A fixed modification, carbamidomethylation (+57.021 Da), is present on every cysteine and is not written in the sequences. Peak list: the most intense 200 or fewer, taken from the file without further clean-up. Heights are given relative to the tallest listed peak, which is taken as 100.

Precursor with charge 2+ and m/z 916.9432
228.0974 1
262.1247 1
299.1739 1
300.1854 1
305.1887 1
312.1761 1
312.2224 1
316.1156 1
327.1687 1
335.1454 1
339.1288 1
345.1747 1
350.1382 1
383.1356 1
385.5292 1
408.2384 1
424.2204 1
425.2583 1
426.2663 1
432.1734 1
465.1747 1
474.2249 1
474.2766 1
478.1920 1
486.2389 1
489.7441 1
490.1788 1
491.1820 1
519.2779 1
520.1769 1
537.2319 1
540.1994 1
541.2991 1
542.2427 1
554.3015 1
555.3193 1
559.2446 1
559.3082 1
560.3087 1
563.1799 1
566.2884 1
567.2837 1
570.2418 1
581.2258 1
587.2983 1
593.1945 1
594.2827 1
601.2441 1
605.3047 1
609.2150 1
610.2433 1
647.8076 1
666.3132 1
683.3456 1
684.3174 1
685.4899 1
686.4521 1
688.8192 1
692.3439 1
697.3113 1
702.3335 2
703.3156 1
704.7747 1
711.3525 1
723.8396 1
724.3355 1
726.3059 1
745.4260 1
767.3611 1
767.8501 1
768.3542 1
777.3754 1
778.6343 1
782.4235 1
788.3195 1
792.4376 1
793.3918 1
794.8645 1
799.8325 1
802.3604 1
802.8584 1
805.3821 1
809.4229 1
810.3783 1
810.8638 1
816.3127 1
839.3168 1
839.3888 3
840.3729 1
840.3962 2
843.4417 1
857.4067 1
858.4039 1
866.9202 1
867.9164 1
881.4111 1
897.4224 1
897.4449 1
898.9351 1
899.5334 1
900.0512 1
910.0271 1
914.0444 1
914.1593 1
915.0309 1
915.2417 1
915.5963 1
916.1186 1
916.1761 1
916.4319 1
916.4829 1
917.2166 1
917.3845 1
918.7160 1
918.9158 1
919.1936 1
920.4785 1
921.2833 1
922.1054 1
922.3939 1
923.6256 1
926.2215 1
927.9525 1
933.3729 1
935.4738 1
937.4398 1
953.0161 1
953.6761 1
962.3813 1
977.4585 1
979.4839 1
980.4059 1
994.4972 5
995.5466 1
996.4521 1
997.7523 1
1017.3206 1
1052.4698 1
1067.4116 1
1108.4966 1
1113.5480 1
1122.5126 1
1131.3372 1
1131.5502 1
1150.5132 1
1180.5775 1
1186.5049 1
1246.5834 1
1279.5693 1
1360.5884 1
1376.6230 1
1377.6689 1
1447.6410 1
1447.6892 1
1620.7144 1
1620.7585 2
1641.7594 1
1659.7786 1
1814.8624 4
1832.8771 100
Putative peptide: VLSSAEDHPDVEELHR [probable, 90%]
Modifications: none | Theoretical neutral mass: 1831.8701 Da | Explained intensity: 81% | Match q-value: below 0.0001 | Species: Caulobacter vibrioides | Precursor neutral mass: 1831.872 Da | Stretches of unproven order: V1-L2, A5-E6, H15-R16
Matched peaks: y(2) (312.1761) | y(3)-NH3 (408.2384) | y(3) (425.2583) | y(4) (554.3015) | a(6) (559.3082) | y(9)^2 (566.2884) | b(6) (587.2983) | y(5)-NH3 (666.3132) | y(5) (683.3456) | b(7)-H2O (684.3174) | b(7) (702.3335) | y(12)^2 (723.8396) | y(12)^2 isotope (724.3355) | y(13)^2 (767.3611) | y(6) (782.4235) | y(14)-NH3^2 (802.3604) | y(14)-NH3^2 isotope (802.8584) | y(14)^2 (810.8638) | b(8) (839.3888) | b(8) isotope (840.3962) | y(15)-H2O^2 (858.4039) | y(7) (897.4449) | y(8)-NH3 (977.4585) | y(8) (994.4972) | y(9)-H2O (1113.5480) | y(9) (1131.5502) | y(10) (1246.5834) | b(12) (1279.5693) | y(14) (1620.7144) | parent (1832.8771)

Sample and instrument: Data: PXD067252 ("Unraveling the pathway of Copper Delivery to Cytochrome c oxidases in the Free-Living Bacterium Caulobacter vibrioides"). The specimen is from Caulobacter vibrioides NA1000. Washed cell pellets lysed by pressure disruption with 0.01% SDS; FASP with DTT/iodoacetamide and overnight trypsin digestion; nanoElute C18 25 cm nano-LC coupled to timsTOF Pro, DDA-PASEF, Mascot search. Sample details: strain: NA1000; material: whole cells. Protein digestion was performed with trypsin. Instrument | timsTOF Pro.